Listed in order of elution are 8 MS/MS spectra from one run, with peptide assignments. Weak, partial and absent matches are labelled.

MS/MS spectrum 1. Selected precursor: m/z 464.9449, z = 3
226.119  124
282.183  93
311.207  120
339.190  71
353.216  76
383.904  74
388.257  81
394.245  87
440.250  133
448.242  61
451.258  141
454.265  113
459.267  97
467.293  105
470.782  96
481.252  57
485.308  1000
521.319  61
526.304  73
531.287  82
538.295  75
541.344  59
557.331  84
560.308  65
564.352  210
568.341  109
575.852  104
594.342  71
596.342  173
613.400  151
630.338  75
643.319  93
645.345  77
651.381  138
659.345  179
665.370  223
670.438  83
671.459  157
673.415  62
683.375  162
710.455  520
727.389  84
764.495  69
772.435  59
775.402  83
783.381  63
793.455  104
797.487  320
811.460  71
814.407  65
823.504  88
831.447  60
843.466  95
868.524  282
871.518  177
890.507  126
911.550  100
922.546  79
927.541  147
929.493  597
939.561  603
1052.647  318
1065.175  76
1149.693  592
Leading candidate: [Formyl]-SKPLAASPKPGALK - strong
Matched intensity: 54% | Taxon: Mus musculus
Annotation:
ion	m/z
y5	485.308
y10	939.561
y12	1149.693
y7	710.455
y8	797.487
y11	1052.647
y9	868.524
internal-PKPGAL	564.352
b6	596.342
b7	683.375
y6	613.400
internal-PLAAS	440.250
b9-H2O	890.507
b2-H2O	226.119
b4	454.265
a6	568.341
p-NH3³⁺	459.267
internal-PLA	282.183
y4	388.257
internal-PLAA	353.216
y12³⁺	383.904

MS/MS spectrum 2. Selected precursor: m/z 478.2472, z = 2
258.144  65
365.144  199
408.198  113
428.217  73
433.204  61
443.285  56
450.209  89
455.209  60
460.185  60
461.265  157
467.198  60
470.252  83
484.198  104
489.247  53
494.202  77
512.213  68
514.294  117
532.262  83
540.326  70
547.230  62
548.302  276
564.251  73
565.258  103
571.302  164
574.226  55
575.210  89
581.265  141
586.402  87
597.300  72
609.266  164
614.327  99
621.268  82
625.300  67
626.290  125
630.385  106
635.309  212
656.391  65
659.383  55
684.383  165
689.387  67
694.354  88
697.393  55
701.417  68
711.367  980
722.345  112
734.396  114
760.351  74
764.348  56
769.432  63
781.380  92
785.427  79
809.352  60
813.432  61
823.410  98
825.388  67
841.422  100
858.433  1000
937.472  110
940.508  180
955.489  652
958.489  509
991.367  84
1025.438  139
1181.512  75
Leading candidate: PFYSNISK - very strong
Matched intensity: 44% | Taxon: Mus musculus
Annotation:
ion	m/z
y7	858.433
y6	711.367
p	955.489
y5	548.302
internal-YSN	365.144
b5	609.266
y4	461.265
b3	408.198
b6	722.345
y7-NH3	841.422
a6	694.354
internal-FYSN	512.213

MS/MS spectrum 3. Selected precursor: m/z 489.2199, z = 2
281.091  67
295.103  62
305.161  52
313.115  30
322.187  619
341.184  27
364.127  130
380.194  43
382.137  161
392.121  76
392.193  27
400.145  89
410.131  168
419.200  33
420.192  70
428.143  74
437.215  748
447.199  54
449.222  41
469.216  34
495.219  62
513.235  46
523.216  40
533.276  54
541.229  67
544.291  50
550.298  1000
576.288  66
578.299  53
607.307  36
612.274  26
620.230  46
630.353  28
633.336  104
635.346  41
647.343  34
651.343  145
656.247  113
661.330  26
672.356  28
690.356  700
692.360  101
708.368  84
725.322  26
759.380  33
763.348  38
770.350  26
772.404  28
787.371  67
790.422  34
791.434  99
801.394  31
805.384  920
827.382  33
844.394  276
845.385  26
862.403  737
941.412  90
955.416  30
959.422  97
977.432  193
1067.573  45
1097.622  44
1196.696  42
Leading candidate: N[Ammonia-loss]GDGTIDFR - moderate
Annotation:
ion	m/z
y4	550.298
y7-H2O	805.384
y3	437.215
y8-H2O	862.403
y6-H2O	690.356
y2	322.187
p	977.432
b5-H2O	410.131
y5	651.343
b7	656.247
y5-H2O	633.336
a5	400.145
y6	708.368
b5	428.143
y3-NH3	420.192
b6	541.229
y4-NH3	533.276
y2-NH3	305.161
b6-H2O	523.216
y3-H2O	419.200

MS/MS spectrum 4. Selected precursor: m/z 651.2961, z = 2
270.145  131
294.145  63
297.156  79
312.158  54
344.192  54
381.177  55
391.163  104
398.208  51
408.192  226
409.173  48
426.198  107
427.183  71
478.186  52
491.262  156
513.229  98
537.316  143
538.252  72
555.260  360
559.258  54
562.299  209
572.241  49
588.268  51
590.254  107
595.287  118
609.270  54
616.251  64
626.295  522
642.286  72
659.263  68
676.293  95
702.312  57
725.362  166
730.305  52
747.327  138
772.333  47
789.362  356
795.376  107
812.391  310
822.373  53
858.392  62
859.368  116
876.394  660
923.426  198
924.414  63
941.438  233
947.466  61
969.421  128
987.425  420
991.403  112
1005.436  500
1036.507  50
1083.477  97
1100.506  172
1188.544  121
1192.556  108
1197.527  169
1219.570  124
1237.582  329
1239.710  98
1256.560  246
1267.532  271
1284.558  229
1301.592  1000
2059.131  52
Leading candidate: NSLE[Dehydrated]SYAFNM[Oxidation]K - strong; NS[Dehydrated]LESYAFNM[Oxidation]K - very weak
Same sequence; the site is what is uncertain.
Matched intensity: 52% | Taxon: Mus musculus
Annotation (best match):
ion	m/z
y7	876.394
y5	626.295
y8	987.425
y4	555.260
y6	789.362
y7-CH4SO	812.391
y3	408.192
y5-CH4SO	562.299
y8-CH4SO	923.426
y9	1100.506
y6-CH4SO	725.362
y4-CH4SO	491.262
b7	747.327
y8-H2O	969.421
y7-NH3	859.368
b9-NH3	991.403
b4	426.198
y3-NH3	391.163
b5	513.229
y9-NH3	1083.477
b6	676.293
b3-H2O	297.156
p-H2O²⁺	642.286
b6-NH3	659.263
y2	294.145
y3-CH4SO	344.192
y5-NH3	609.270
internal-SLE[Dehydrated]	312.158
b7-NH3	730.305
y9-CH4SO	1036.507
b4-NH3	409.173
y6-NH3	772.333

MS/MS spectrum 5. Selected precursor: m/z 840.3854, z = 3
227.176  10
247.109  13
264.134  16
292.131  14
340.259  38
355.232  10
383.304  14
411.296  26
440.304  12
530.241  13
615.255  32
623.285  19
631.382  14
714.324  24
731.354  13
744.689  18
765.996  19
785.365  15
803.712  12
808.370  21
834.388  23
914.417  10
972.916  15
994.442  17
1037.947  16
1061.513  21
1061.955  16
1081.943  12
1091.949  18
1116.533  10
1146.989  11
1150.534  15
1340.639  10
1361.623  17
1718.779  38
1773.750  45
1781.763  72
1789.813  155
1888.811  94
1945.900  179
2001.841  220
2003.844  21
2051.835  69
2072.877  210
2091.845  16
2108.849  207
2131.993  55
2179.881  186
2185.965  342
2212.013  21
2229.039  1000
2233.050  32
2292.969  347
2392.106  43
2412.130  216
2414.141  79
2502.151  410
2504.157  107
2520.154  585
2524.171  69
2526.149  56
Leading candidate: unassigned

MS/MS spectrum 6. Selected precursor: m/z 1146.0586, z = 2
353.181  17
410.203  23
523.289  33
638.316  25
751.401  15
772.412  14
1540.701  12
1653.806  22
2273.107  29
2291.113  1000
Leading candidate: [Formyl]-GPAVGIDLGTTYSC[Carbamidomethyl]VGVFQHGK - very weak
Annotation:
ion	m/z
p	2291.113
b6	523.289
b7	638.316
b5	410.203
y15	1653.806
b4	353.181
b8	751.401
y7	772.412

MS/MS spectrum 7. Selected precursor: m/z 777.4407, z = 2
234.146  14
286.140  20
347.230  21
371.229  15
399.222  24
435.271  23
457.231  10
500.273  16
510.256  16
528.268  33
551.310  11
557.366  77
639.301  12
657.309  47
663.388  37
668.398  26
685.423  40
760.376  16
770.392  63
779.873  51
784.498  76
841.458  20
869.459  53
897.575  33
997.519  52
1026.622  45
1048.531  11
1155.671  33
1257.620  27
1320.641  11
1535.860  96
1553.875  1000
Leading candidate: [Formyl]-KELEEIVQPIISK - moderate; K[Formyl]ELEEIVQPIISK - very weak
Same sequence; the site is what is uncertain.
Taxon: Mus musculus
Annotation (best match):
ion	m/z
p	1553.875
y5	557.366
y7	784.498
b6	770.392
b7	869.459
b8	997.519
b5	657.309
y9	1026.622
y6	685.423
y10	1155.671
b4	528.268
y8	897.575
y6-NH3	668.398
b3	399.222
y3	347.230
b2	286.140
a4	500.273
b4-H2O	510.256
a3	371.229
y2	234.146
b5-H2O	639.301

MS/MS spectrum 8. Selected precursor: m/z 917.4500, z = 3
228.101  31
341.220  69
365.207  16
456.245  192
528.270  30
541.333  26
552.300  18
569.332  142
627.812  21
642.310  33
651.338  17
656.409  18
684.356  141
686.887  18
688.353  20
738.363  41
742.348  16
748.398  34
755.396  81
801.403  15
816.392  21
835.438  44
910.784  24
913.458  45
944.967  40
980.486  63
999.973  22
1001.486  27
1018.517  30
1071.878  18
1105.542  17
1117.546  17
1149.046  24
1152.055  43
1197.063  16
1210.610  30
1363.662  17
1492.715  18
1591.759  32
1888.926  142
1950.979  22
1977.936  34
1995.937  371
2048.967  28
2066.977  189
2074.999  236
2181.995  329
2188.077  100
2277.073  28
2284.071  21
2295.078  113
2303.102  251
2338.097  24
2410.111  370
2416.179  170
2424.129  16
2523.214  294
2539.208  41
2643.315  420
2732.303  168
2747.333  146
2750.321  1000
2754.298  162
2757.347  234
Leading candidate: NLLDIDAPVTVC[Carbamidomethyl]GDIH[Oxidation]GQFFDLM[Oxidation]K - very weak; NLLDIDAP[Oxidation]VTVC[Carbamidomethyl]GDIHGQFFDLM[Oxidation]K - very weak
Same sequence; the site is what is uncertain.
Annotation (best match):
ion	m/z
p	2750.321
y17	1995.937
y21	2410.111
y19	2181.995
y22	2523.214
b4	456.245
y18	2066.977
b5	569.332
b6	684.356
y20	2295.078
b7	755.396
b3	341.220
b7-NH3	738.363
y17-H2O	1977.936
y18-H2O	2048.967
y20-H2O	2277.073
y8	1001.486
a5	541.333
y6	816.392
b5-NH3	552.300
y21-NH3²⁺	1197.063

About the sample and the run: Species: Mus musculus. Experimental condition: extract: BONCAT-labelled protein enrichment (DBCO beads). The protease here was trypsin. Run on timsTOF Pro.